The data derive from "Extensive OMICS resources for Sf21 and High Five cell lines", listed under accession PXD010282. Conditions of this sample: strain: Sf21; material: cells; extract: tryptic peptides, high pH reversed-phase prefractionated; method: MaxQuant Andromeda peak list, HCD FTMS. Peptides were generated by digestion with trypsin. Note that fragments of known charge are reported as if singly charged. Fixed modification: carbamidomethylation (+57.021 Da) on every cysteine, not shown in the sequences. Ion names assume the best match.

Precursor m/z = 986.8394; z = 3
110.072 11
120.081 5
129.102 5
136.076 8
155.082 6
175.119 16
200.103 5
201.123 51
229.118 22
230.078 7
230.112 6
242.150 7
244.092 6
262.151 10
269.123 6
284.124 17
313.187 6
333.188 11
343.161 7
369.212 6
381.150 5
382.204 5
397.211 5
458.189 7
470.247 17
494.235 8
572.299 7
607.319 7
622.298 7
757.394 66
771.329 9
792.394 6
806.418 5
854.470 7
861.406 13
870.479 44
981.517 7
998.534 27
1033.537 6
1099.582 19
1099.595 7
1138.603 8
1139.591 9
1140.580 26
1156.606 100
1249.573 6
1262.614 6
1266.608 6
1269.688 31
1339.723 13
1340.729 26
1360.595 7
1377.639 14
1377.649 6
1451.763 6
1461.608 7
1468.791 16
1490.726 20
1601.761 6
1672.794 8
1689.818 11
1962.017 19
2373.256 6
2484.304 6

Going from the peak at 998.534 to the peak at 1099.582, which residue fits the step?
The residue matching the gap of 101.048 is threonine (T), residue mass 101.048.

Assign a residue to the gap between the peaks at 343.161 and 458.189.
They sit 115.028 apart, and that matches aspartate (D) (residue mass 115.027).

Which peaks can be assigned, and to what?
- y1+ +R, 175.119
- y2+ +S, 262.151
- y3+ +A, 333.188
- y4+ +H, 470.247
- y7+ +SVT, 757.394
- y8+ +L, 870.479
- y9+ +Q, 998.534
- y10+ +T, 1099.582
- y11+ +G, 1156.606
- y12+ +L, 1269.688
- y13+ +A, 1340.729
- y14+ +Q, 1468.791
- y18+, 1962.017
- y18++, 981.517
- y22+, 2373.256
- b2+ +DL, 229.118
- b3+ +N, 343.161
- b4+ +D, 458.189
- b7+ +QNA, 771.329
- b11+, 1249.573
- b12+ +Q, 1377.639
- b13+ +I, 1490.726
- b15+ +QA, 1689.818
- y11-H2O+, 1138.603
- y14-NH3+, 1451.763
- y23-NH3+, 2484.304
- b14-NH3+, 1601.761
- b15-NH3+, 1672.794
- a2+, 201.123
- internal QA, 200.103
- internal ND, 230.078
- internal TQ, 230.112
- internal QI, 242.150
- internal DQ, 244.092
- internal IQA, 313.187
- internal HDQ, 381.150
- internal LHDQ, 494.235
- imm H, 110.072

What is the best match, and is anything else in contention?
{"DLNDQNALLHDQIQALGTQLSVTHASR": "99%"}

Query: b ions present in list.
b2, b3, b4, b7, b11, b12, b13 and b15.